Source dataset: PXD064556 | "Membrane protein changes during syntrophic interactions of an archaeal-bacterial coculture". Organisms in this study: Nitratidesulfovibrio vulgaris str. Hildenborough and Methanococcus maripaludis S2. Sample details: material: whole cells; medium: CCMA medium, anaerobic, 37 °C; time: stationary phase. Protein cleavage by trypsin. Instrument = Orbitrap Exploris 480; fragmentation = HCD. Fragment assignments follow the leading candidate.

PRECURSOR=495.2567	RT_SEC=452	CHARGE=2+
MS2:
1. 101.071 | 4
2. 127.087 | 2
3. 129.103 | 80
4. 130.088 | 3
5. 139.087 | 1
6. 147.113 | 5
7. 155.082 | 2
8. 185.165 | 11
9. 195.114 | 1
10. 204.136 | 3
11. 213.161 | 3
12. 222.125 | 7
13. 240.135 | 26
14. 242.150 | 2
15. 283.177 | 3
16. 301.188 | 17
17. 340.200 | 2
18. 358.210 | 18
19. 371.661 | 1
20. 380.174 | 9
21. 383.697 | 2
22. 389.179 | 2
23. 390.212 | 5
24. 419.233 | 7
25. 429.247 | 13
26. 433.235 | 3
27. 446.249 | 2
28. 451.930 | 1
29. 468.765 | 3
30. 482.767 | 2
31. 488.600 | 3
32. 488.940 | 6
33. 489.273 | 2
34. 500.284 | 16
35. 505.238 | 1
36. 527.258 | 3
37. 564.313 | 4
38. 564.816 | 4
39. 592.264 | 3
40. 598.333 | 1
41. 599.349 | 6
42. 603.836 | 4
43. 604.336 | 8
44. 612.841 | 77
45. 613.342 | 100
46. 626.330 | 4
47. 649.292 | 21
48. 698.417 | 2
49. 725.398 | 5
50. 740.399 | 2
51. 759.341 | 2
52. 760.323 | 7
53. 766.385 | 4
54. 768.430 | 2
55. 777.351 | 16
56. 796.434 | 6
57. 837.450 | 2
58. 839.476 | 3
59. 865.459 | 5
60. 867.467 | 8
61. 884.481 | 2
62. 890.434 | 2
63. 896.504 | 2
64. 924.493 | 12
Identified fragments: 101.071 imm. Q, 185.165 a2, 213.161 b2, 380.174 y8-H2O++, 389.179 y8++, 390.212 y4, 505.238 y5, 649.292 y7, 759.341 y8-H2O, 760.323 y8-NH3, 777.351 y8, 890.434 y9
Match: VLQGSDGSAR, probability 0.90
PTMs: none | Theoretical neutral mass: 988.4938 Da | Explained intensity: 14% | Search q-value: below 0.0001 | Organism: Nitratidesulfovibrio vulgaris | Residues the ladder does not order: G4-S5, G7-R10